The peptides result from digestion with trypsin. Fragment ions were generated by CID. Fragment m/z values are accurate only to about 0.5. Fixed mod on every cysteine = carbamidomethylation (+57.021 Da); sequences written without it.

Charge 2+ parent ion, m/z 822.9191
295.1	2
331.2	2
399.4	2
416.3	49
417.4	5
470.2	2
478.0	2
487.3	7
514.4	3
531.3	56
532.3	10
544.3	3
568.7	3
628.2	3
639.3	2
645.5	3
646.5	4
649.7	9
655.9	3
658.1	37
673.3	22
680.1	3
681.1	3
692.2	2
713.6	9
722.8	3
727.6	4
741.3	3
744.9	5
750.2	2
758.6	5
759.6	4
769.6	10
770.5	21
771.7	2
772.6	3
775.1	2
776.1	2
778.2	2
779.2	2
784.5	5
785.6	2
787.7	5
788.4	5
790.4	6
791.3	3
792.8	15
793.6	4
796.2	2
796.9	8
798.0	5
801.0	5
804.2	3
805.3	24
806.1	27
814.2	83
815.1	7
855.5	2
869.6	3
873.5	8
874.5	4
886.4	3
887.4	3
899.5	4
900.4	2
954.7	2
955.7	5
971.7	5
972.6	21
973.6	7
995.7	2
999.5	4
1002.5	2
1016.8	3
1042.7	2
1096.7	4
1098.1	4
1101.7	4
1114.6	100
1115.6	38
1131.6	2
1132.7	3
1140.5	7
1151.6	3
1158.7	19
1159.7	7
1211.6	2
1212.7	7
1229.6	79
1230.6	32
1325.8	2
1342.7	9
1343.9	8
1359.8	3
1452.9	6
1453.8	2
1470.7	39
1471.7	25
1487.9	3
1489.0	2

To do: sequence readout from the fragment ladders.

With m/z 822.9191 and charge 2+, the precursor has a neutral mass of 1643.824 Da.

The y ions, taken from the C-terminus, build up from water plus a proton (19.018):
y? 416.3: +397.3 = a stretch of undetermined residues
y? 531.3: +115.0 = D
y? 646.5: +115.2 = D
y? 873.5: +227.0 = a gap that could be A + R, or K/Q + V, or L/I + N
y? 972.6: +99.1 = V
y? 1101.7: +129.1 = E
y? 1158.7: +57.0 = G
What remains between the final y ion and the whole peptide (MH+)? 486.1 = a stretch of undetermined residues

b-ion ladder, read starting at the N-terminus, from a single proton (1.007):
b? 331.2: +330.2 = a stretch of undetermined residues
b? 487.3: +156.1 = R
b? 544.3: +57.0 = G
b? 673.3: +129.0 = E
b? 886.4: +213.1 = a gap that could be G + R, or N + V
b? 999.5: +113.1 = L/I
b? 1114.6: +115.1 = D
b? 1229.6: +115.0 = D
b? 1342.7: +113.1 = L/I
b? 1470.7: +128.0 = K/Q
Subtracting water and the last b ion from MH+: 156.1 = R

b 886.4 plus y 873.5 differs from the neutral mass plus two protons by 114.1 = N

These singly charged ions give only part of the sequence: <gap 330.2>RGEVNLDDL(K/Q)R. L is written for L/I.

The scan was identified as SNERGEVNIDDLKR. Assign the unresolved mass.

330.2 = SNE (calculated 330.118)
The whole peptide comes to 1643.823 Da, against 1643.824 measured.

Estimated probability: 0.99
Annotation: 1114.6 is b10, 814.2 is precursor-H2O(2+), 1229.6 is b11, 531.3 is y4, 416.3 is y3, 1470.7 is b13, 1115.6 is b10 M+1, 658.1 is y11(2+), 1230.6 is b11 M+1, 1471.7 is b13 M+1, 673.3 is b6, 972.6 is y8, 770.5 is y13-H2O(2+), 1158.7 is y10, 532.3 is y4 M+1, 713.6 is y12-H2O(2+), 1342.7 is b12, 873.5 is y7, 1343.9 is b12 M+1, 1159.7 is y10 M+1, 973.6 is y8 M+1, 487.3 is b4, 417.4 is y3 M+1, 955.7 is y8-NH3, 646.5 is y5, 874.5 is y7 M+1, 1101.7 is y9, 999.5 is b9, 514.4 is y4-NH3, 544.3 is b5, 886.4 is b8, 855.5 is y7-H2O, 1211.6 is b11-H2O, 331.2 is b3, 470.2 is b4-NH3